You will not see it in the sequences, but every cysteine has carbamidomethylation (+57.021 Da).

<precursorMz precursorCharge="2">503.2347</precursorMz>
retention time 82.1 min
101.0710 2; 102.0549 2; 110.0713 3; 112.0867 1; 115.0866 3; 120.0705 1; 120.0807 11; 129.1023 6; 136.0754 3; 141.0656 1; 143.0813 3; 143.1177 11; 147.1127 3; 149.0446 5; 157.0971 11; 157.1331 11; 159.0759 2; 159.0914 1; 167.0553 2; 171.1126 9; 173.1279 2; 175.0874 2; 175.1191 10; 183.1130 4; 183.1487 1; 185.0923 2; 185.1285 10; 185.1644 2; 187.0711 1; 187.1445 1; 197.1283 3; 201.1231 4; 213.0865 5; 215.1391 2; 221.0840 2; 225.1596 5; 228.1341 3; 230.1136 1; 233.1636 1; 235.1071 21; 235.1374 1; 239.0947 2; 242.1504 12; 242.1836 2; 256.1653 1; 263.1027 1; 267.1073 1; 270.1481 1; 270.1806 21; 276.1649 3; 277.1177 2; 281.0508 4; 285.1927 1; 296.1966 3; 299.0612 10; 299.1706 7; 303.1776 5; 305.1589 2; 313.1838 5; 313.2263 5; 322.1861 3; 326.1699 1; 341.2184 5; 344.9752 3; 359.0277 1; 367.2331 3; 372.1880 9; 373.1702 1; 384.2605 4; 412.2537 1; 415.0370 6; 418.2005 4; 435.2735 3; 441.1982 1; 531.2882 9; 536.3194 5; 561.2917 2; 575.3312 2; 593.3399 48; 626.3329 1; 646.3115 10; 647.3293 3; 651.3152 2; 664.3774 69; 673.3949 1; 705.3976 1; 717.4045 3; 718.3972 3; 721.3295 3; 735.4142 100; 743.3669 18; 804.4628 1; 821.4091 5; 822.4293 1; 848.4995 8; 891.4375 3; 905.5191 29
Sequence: DFPDLDAGR (confidence 0.65) / DFPDIDAGR (confidence 0.30)
The sequence fits with Ile and with Leu.
Measured neutral mass: 1004.455 Da
Fragment annotation (first sequence):
m/z 235.1071: a2
m/z 743.3669: y7
m/z 120.0807: immonium F
m/z 646.3115: y6
m/z 175.1191: y1
m/z 372.1880: y7++
m/z 531.2882: y5
m/z 303.1776: y3
m/z 418.2005: y4
m/z 263.1027: b2
m/z 112.0867: immonium R-NH3
Likely interfering peptide: VGIAAGTIFR [z=2] - b2 157.0971, b3 270.1806, y2 322.1861, b4 341.2184, b5 412.2537, y3 435.2735, y4 536.3194, y5 593.3399, y6 664.3774, y7 735.4142, y8 848.4995, y9 905.5191

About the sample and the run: Enzyme: trypsin. Acquired on Orbitrap Exploris 480 with HCD.